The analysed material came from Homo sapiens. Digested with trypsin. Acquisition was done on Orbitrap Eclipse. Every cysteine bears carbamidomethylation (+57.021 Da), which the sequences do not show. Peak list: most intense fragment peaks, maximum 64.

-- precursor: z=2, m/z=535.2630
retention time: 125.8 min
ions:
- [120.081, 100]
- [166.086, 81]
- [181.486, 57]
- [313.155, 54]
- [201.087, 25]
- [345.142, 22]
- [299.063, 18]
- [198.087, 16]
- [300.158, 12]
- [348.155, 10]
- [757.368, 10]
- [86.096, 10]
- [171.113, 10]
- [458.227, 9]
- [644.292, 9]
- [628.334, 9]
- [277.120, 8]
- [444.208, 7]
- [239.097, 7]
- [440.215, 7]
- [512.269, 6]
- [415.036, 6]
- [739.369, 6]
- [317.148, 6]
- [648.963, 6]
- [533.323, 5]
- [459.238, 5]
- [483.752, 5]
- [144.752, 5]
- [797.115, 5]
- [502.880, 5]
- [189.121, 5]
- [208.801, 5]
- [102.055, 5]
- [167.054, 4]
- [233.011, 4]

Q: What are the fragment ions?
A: y1 at 166.086, y2 at 313.155, b4 at 345.142, b5 at 458.227, b7 at 628.334, b8 at 757.368, b3-H2O at 198.087, b5-H2O at 440.215, b8-H2O at 739.369, a4 at 317.148, int VA at 171.113, int AE at 201.087, int EF at 277.120, int VAE at 300.158, int AEF at 348.155, immonium L/I at 86.096, immonium E at 102.055, immonium F at 120.081

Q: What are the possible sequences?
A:
#1 GSAEIVAEFF (99%)

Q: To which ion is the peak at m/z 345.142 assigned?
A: m/z 345.142 is identified as b4, representing the first 4 residues (GSAE), charge 1+.

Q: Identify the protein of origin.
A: Mitotic spindle assembly checkpoint protein MAD2A (MAD2L1, Q13257), residues 15 to 24.